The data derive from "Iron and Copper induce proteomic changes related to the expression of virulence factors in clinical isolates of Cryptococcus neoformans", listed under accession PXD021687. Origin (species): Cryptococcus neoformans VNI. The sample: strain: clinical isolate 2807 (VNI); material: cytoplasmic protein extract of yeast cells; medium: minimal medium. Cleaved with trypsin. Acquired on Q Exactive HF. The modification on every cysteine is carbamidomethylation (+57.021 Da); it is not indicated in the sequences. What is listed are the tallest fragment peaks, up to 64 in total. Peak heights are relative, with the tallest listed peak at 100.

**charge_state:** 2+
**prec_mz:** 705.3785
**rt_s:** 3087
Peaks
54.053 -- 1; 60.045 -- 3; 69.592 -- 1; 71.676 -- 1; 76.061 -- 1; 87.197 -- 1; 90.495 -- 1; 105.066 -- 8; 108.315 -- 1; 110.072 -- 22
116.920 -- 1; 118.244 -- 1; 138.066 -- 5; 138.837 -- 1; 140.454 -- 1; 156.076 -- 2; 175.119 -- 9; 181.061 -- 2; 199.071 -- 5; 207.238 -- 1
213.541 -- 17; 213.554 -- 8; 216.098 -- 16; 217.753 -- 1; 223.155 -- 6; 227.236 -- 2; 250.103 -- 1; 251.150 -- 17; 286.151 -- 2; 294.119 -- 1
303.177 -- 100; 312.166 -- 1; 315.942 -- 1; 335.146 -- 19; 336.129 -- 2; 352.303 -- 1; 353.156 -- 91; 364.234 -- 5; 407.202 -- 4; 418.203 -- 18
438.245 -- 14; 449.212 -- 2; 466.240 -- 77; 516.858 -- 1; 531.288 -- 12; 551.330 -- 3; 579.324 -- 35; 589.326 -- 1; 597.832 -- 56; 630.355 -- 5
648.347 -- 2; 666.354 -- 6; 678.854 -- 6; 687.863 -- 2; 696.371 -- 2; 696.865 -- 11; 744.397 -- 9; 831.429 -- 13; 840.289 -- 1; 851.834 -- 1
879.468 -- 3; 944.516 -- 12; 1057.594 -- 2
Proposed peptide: SQHILSNVIDQR (0.99)
Modifications: none; Monoisotopic mass: 1408.7423 Da; Precursor error: +0.1 ppm; Explained intensity: 87%; Bonds covered: 10 of 11; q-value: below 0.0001
Assigned peaks:
m/z 303.177: y_2
m/z 353.156: b_3
m/z 466.240: b_4
m/z 597.832: y_10(2+)
m/z 579.324: b_5
m/z 110.072: Imm-H
m/z 335.146: b_3-H2O
m/z 418.203: y_3
m/z 251.150: internal HI
m/z 216.098: b_2
m/z 438.245: a_4
m/z 831.429: y_7
m/z 944.516: y_8
m/z 531.288: y_4
m/z 696.865: p-NH3(2+)
m/z 175.119: y_1
m/z 744.397: y_6
m/z 223.155: internal HI-CO
m/z 666.354: b_6
m/z 199.071: b_2-NH3
m/z 630.355: y_5
m/z 364.234: internal HIL
m/z 60.045: a_1
m/z 879.468: b_8
m/z 551.330: a_5
m/z 1057.594: y_9
m/z 336.129: b_3-NH3
m/z 648.347: b_6-H2O
m/z 286.151: y_2-NH3
m/z 449.212: b_4-NH3
m/z 696.371: p-H2O(2+)